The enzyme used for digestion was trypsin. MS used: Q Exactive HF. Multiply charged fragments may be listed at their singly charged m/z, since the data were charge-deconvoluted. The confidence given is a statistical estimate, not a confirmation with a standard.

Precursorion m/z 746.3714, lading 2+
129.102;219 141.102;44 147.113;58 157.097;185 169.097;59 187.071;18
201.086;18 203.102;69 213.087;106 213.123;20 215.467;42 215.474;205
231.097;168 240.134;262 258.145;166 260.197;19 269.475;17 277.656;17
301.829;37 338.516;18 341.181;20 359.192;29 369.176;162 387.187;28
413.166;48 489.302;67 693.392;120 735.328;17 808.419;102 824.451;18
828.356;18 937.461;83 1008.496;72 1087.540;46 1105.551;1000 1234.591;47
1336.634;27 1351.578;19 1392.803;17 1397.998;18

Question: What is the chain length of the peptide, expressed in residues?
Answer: It has 14 residues.

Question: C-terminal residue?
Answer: Lysine, written K.

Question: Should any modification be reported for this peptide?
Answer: No, none.

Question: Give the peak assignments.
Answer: {"y1 +K": 147.113, "y2 +I": 260.197, "y4 +TQ": 489.302, "y6 +GF": 693.392, "y7 +D": 808.419, "y8 +E": 937.461, "y9 +A": 1008.496, "y10 +P": 1105.551, "y11 +E": 1234.591, "b2 +GV": 157.097, "b3 +T": 258.145, "b4 +E": 387.187, "y10-H2O": 1087.540, "b3-H2O": 240.134, "b4-H2O": 369.176, "a2": 129.102, "a4": 359.192, "internal-PA-CO": 141.102, "internal-PA": 169.097, "internal-AE": 201.086, "internal-TE-CO": 203.102, "internal-TE-H2O": 213.087, "internal-TE": 231.097, "internal-PAED": 413.166}

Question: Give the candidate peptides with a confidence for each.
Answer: GVTEPAEDGFTQIK (99%)

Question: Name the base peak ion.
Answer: The peak at m/z 1105.551 is assigned to y10, which represents the last 10 residues (PAEDGFTQIK), charge 1+.